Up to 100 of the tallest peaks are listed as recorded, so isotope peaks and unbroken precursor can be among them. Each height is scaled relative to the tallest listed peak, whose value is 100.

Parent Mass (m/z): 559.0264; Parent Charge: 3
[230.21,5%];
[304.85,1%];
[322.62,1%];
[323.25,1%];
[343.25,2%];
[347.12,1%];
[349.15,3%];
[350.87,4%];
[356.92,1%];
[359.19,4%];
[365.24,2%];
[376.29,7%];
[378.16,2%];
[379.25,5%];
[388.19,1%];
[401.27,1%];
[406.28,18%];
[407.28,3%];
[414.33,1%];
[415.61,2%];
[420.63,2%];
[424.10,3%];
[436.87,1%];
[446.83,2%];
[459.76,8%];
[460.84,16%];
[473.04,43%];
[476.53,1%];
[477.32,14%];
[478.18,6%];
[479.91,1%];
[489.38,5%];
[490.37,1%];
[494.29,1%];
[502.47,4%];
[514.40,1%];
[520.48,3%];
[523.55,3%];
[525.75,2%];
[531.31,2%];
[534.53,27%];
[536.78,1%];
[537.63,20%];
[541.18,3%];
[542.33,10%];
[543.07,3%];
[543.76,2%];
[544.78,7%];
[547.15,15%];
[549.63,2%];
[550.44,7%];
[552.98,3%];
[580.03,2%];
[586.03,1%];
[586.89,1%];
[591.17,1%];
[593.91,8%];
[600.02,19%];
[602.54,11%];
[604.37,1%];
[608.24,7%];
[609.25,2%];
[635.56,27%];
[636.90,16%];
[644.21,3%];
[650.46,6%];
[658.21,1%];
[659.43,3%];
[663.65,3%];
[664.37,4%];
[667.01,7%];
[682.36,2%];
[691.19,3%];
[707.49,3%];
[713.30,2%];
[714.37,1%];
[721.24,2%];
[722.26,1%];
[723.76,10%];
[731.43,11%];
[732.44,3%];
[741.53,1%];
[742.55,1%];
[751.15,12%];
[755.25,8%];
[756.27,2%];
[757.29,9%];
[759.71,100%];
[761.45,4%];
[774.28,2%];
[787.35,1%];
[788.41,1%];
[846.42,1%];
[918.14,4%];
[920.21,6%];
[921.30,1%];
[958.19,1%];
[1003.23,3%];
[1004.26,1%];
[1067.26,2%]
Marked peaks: 376.29 is y1+, 489.38 is y2+, 602.54 is y3+, 731.43 is y4+, 667.01 is y7++, 343.25 is b1+, 473.04 is b4++, 537.63 is b5++, 593.91 is b6++, 650.46 is b7++, 490.37 is y2+ isotope, 732.44 is y4+ isotope
Sequences that fit:
* [TMT6plex]-LDEK[TMT6plex]ELLK[TMT6plex] [tentative]
* [TMT6plex]-LEK[TMT6plex]DEIIK[TMT6plex] [doubtful]
More than one sequence is compatible with the scan.

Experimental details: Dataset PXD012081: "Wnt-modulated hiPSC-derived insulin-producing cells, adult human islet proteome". Taxon: Homo sapiens. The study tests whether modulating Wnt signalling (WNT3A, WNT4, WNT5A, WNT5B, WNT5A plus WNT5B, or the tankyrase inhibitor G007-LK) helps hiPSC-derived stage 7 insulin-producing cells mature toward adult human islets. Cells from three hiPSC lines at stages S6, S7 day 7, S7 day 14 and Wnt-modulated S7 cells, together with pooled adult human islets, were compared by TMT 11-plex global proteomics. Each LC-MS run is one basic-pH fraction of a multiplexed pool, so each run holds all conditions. Recorded for this sample: run type: fraction series; material: hiPSC-derived pancreatic endocrine cells and adult pancreatic islets (mixed in TMT pool); extract: basic pH reversed-phase peptide fraction. Cleaved with trypsin. Measured on Orbitrap Fusion (CID). Fragment m/z values are accurate only to about 0.5.